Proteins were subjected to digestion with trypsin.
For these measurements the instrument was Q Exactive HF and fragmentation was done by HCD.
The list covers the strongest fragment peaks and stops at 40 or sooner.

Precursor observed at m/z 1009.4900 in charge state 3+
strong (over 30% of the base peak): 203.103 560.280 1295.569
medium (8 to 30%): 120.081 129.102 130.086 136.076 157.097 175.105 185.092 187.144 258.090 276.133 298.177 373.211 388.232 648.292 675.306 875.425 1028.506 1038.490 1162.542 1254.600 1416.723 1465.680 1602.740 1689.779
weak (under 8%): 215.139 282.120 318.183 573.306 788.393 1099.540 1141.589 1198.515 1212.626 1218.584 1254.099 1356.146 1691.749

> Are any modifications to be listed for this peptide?
The answer is yes: carbamidomethylation on C18.

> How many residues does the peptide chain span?
27 residues in total.

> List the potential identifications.
TTIGFALEEYLVSHGIPC(+57.02)YSLDGDNVR [99%]

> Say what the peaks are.
120.081 imm F, 136.076 imm Y, 175.105 a2, 185.092 b2-H2O, 187.144 internal TI-CO, 203.103 b2, 215.139 internal TI, 258.090 internal PC(+57.02), 276.133 internal GFA, 282.120 internal SHG, 298.177 b3-H2O, 318.183 internal IGF, 373.211 b4, 388.232 y3, 560.280 y5, 573.306 b6-H2O, 648.292 y11 2+, 675.306 y6, 788.393 y7, 875.425 y8, 1038.490 y9, 1198.515 y10, 1218.584 y21 2+, 1254.099 y22 2+, 1254.600 y22 2+ iso1, 1295.569 y11, 1356.146 y24 2+, 1465.680 y13, 1602.740 y14, 1689.779 y15